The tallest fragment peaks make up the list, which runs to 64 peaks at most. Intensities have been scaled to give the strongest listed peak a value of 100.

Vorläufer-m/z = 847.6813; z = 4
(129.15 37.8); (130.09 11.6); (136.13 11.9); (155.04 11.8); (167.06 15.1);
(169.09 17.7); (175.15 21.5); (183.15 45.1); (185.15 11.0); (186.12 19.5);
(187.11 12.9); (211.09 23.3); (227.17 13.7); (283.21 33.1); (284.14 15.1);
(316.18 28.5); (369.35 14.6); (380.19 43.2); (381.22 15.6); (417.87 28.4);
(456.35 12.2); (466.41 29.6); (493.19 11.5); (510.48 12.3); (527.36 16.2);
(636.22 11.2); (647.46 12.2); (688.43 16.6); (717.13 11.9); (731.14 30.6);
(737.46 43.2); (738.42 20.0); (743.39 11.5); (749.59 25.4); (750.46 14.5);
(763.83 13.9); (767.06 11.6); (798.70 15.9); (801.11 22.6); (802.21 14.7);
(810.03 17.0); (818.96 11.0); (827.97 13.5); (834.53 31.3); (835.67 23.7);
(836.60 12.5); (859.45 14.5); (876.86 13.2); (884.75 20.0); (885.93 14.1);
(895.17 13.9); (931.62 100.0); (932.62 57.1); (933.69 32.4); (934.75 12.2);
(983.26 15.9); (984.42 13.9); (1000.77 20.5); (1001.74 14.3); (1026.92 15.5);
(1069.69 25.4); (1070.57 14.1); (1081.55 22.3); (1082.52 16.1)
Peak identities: nothing assigned
Likeliest peptide: none found

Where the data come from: Organism(s): Mus musculus. The instrument used was Orbitrap Fusion Lumos. Fragment tolerance: 0.5 m/z.